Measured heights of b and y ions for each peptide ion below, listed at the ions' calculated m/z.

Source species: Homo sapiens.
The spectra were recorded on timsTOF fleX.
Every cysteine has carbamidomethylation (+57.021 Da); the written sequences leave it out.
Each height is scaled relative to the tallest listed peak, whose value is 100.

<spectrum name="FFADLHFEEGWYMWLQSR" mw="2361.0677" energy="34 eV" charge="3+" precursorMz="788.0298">
<mzs>262.15 295.14 366.18 366.18 390.21 410.71 481.21 492.24 503.29 568.76 597.27 689.37 690.31 731.35 771.84 820.41 837.36 878.42 884.90 930.40 983.48 986.94 998.95 1007.46 1034.47 1094.49 1108.01 1136.50 1193.53 1226.58 1379.61 1542.67 1673.71</mzs>
<intensities>21.2 19.4 31.6 13.5 32.3 49.0 15.6 14.9 100.0 28.1 8.0 39.2 63.9 46.5 30.9 40.3 23.6 36.1 31.9 36.8 42.4 42.0 31.2 24.0 29.5 23.3 22.6 21.2 60.4 10.1 16.0 9.7 5.2</intensities>
<ion>"y2" "b2" "b6^2+" "b3" "y3" "y6^2+" "b4" "y7^2+" "y4" "b9^2+" "b10^2+" "y5" "b11^2+" "b6" "b12^2+" "y6" "b13^2+" "b7" "y13^2+" "b14^2+" "y7" "b15^2+" "y15^2+" "b8" "y16^2+" "b17^2+" "y17^2+" "b9" "b10" "y9" "b11" "b12" "b13"</ion>
</spectrum>

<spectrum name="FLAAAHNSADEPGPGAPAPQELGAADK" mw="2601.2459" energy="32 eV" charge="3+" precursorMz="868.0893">
<mzs>333.18 352.18 404.21 461.24 548.79 612.79 641.30 661.34 718.33 738.38 753.85 812.40 837.90 883.44 928.47 998.47 1065.00 1071.52 1096.56 1100.03 1127.51 1171.06 1171.55 1281.59 1378.70</mzs>
<intensities>49.4 54.0 56.9 70.7 47.1 56.3 46.0 58.6 27.6 100.0 66.7 27.0 55.2 72.4 55.8 53.5 43.7 33.3 50.0 35.6 36.2 47.1 37.9 21.3 11.5</intensities>
<ion>"y3" "y7^2+" "y4" "y5" "y11^2+" "b12^2+" "b13^2+" "y14^2+" "b15^2+" "y16^2+" "b16^2+" "b8" "b18^2+" "b9" "y9" "b10" "y22^2+" "b22^2+" "y11" "b23^2+" "b11" "b25^2+" "y25^2+" "b13" "y15"</ion>
</spectrum>

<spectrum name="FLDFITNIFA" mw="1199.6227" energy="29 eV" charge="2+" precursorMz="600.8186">
<mzs>237.12 376.19 523.26 565.30 636.34 737.39 825.45 851.43 964.51</mzs>
<intensities>47.2 100.0 49.0 45.3 73.6 60.4 61.3 90.6 35.8</intensities>
<ion>"y2" "b3" "b4" "y5" "b5" "b6" "y7" "b7" "b8"</ion>
</spectrum>

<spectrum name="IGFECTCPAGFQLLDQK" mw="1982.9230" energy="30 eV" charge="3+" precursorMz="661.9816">
<mzs>275.17 318.18 390.20 446.25 447.22 503.28 558.81 607.25 616.37 638.82 689.35 708.30 744.43 833.88 868.33 891.49 948.51 1019.55 1036.42 1093.44 1116.60 1240.51 1368.57 1481.66</mzs>
<intensities>44.4 23.3 39.5 23.3 55.0 42.2 100.0 35.0 31.1 28.9 48.3 41.7 52.2 34.4 67.8 55.6 97.2 41.1 17.8 16.7 28.3 31.1 40.0 5.6</intensities>
<ion>"y2" "b3" "y3" "y7^2+" "b4" "y4" "y10^2+" "b5" "y5" "y11^2+" "y12^2+" "b6" "y6" "y14^2+" "b7" "y7" "y8" "y9" "b9" "b10" "y10" "b11" "b12" "b13"</ion>
</spectrum>

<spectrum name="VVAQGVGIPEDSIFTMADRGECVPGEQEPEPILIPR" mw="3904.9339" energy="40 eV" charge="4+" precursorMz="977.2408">
<mzs>272.17 354.74 385.26 398.24 419.26 455.26 467.79 498.34 532.31 554.33 596.34 611.35 611.42 660.86 708.48 724.44 737.90 787.43 837.52 867.45 934.57 950.53 994.00 1022.51 1063.61 1065.56 1087.03 1131.56 1152.59 1167.05 1191.67 1197.08 1216.58 1247.61 1265.67 1293.62 1321.14 1358.14 1412.74 1421.20 1422.17 1474.79 1486.69 1513.79 1543.23 1591.76 1599.74</mzs>
<intensities>15.7 32.3 21.3 11.8 16.6 13.3 39.4 17.5 15.1 20.7 15.2 14.4 1.5 8.7 28.9 82.2 77.1 16.8 10.2 9.7 100.0 9.6 10.0 7.1 22.5 10.8 18.4 3.4 6.6 15.6 10.0 9.7 67.7 10.4 3.2 14.3 7.4 13.3 8.5 9.7 5.9 13.0 7.1 9.0 9.3 1.3 8.3</intensities>
<ion>"y2" "y6^2+" "y3" "b4" "y7^2+" "b5" "y8^2+" "y4" "y9^2+" "b6" "y10^2+" "b7" "y5" "y11^2+" "y6" "b8" "y13^2+" "y14^2+" "y7" "y15^2+" "y8" "b10" "b19^2+" "b20^2+" "y9" "b11" "b21^2+" "y20^2+" "b12" "b22^2+" "y10" "y21^2+" "b23^2+" "y22^2+" "b13" "b25^2+" "y23^2+" "b26^2+" "b14" "y25^2+" "b27^2+" "y13" "b28^2+" "b15" "y27^2+" "y28^2+" "b30^2+"</ion>
</spectrum>

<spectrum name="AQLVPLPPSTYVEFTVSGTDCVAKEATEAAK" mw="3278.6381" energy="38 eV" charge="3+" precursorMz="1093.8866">
<mzs>313.19 412.26 509.31 622.39 1281.11 1329.63 1434.70 1484.24</mzs>
<intensities>91.7 33.1 100.0 57.9 87.6 34.7 38.8 39.7</intensities>
<ion>"b3" "b4" "b5" "b6" "y24^2+" "y25^2+" "y27^2+" "y28^2+"</ion>
</spectrum>

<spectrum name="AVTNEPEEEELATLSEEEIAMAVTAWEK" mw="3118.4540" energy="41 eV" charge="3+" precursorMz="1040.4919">
<mzs>272.16 462.23 515.25 533.27 612.30 634.32 733.39 741.34 804.43 870.38 904.44 935.47 939.96 996.50 999.43 1006.50 1119.59 1128.47 1241.55 1248.63 1303.11 1413.64</mzs>
<intensities>64.6 91.8 45.5 63.6 52.7 47.3 39.1 47.3 61.8 55.5 90.0 100.0 48.2 44.6 63.6 48.2 34.5 64.6 59.1 75.4 46.4 19.1</intensities>
<ion>"b3" "y3" "b5" "y4" "b6" "y5" "y6" "b7" "y7" "b8" "y16^2+" "y8" "y17^2+" "y18^2+" "b9" "y9" "y10" "b10" "b11" "y11" "y23^2+" "b13"</ion>
</spectrum>

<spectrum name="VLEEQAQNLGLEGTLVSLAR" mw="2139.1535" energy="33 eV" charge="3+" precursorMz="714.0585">
<mzs>342.20 446.27 471.24 529.81 545.34 558.32 599.30 658.42 670.34 735.92 759.47 798.40 816.49 835.47 912.44 945.54 1025.53 1058.62 1082.55 1115.64 1195.63 1324.67</mzs>
<intensities>61.6 40.3 42.8 62.3 92.4 64.2 39.0 100.0 40.3 42.1 42.8 45.9 55.3 15.7 33.3 37.7 44.0 35.2 32.1 30.8 40.9 28.3</intensities>
<ion>"b3" "y4" "b4" "y10^2+" "y5" "y11^2+" "b5" "y6" "b6" "y14^2+" "y7" "b7" "y8" "y16^2+" "b8" "y9" "b9" "y10" "b10" "y11" "b11" "b12"</ion>
</spectrum>

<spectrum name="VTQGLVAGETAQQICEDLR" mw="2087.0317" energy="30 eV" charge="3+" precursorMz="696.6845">
<mzs>201.12 288.20 329.18 346.66 386.20 403.20 403.23 467.23 499.29 531.26 532.27 566.77 598.36 617.30 669.39 681.82 692.30 710.33 726.41 745.85 795.38 805.39 851.93 855.46 880.44 933.45 944.47 956.50 994.99 1027.54 1061.50 1132.54 1155.60 1233.59 1283.66 1396.74 1419.65</mzs>
<intensities>7.6 12.6 6.9 6.1 9.8 12.4 5.8 9.4 19.1 6.2 7.8 11.1 22.4 0.6 12.8 3.1 100.0 13.1 8.2 13.0 7.8 36.4 3.1 17.1 8.4 26.2 5.1 13.7 4.6 12.7 12.7 8.2 5.4 1.0 6.5 3.7 0.7</intensities>
<ion>"b2" "y2" "b3" "y5^2+" "b4" "y6^2+" "y3" "y7^2+" "b5" "y8^2+" "y4" "y9^2+" "b6" "y10^2+" "b7" "y11^2+" "y5" "y12^2+" "b8" "y13^2+" "y14^2+" "y6" "y15^2+" "b9" "y16^2+" "y7" "y17^2+" "b10" "y18^2+" "b11" "y8" "y9" "b12" "y10" "b13" "b14" "y12"</ion>
</spectrum>

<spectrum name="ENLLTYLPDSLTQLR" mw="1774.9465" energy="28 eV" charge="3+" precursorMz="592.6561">
<mzs>416.26 465.26 517.31 521.80 571.31 603.33 630.39 717.43 734.37 832.45 847.46 929.51</mzs>
<intensities>50.7 100.0 81.9 59.4 33.3 43.5 35.5 48.6 52.9 72.5 42.7 82.6</intensities>
<ion>"y3" "y8^2+" "y4" "y9^2+" "b5" "y10^2+" "y5" "y6" "b6" "y7" "b7" "y8"</ion>
</spectrum>

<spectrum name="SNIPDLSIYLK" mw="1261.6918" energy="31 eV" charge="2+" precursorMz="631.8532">
<mzs>202.08 260.20 315.17 536.34 623.38 727.36 736.46 851.49 948.54 1061.62</mzs>
<intensities>21.9 27.0 26.7 35.2 29.6 30.0 20.0 38.2 100.0 12.6</intensities>
<ion>"b2" "y2" "b3" "y4" "y5" "b7" "y6" "y7" "y8" "y9"</ion>
</spectrum>

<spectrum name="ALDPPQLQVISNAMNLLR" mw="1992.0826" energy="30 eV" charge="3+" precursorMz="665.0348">
<mzs>300.16 416.23 515.33 516.29 622.32 646.37 717.41 735.40 831.45 847.47 863.46 904.99 918.48 962.53 1031.57 1130.64 1347.73</mzs>
<intensities>29.7 57.2 48.3 100.0 44.1 50.3 42.1 7.6 34.5 44.8 37.2 70.4 76.6 37.2 37.2 18.6 31.0</intensities>
<ion>"b3" "y7^2+" "y4" "y9^2+" "b6" "y5" "y6" "b7" "y7" "y15^2+" "b8" "y16^2+" "y8" "b9" "y9" "y10" "b13"</ion>
</spectrum>

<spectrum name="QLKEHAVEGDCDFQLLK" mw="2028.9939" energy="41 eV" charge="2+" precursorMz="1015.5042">
<mzs>242.15 260.20 370.24 373.28 499.29 501.34 636.35 648.41 707.38 763.43 806.45 923.47 935.49 992.52 1038.49 1095.51 1107.54 1224.56 1267.57 1323.62 1382.60 1394.66 1529.67 1531.72</mzs>
<intensities>16.4 46.0 16.4 41.5 36.8 63.1 44.1 100.0 71.0 47.4 97.4 97.4 54.0 7.9 10.5 75.6 98.0 29.6 32.2 32.9 39.5 17.1 13.2 27.6</intensities>
<ion>"b2" "y2" "b3" "y3" "b4" "y4" "b5" "y5" "b6" "y6" "b7" "y7" "b8" "b9" "y8" "y9" "b10" "y10" "b11" "y11" "b12" "y12" "b13" "y13"</ion>
</spectrum>

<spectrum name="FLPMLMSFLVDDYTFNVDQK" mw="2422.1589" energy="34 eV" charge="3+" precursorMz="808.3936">
<mzs>358.21 602.34 603.31 672.31 733.38 750.38 802.39 820.41 851.43 967.48 1082.01 1129.52 1138.55 1179.63 1294.66</mzs>
<intensities>71.2 61.6 61.6 35.2 72.8 51.2 60.8 71.2 57.6 32.8 100.0 36.0 20.8 42.4 52.8</intensities>
<ion>"b3" "b5" "y5" "y11^2+" "b6" "y6" "y13^2+" "b7" "y7" "b8" "y18^2+" "y9" "y19^2+" "b10" "b11"</ion>
</spectrum>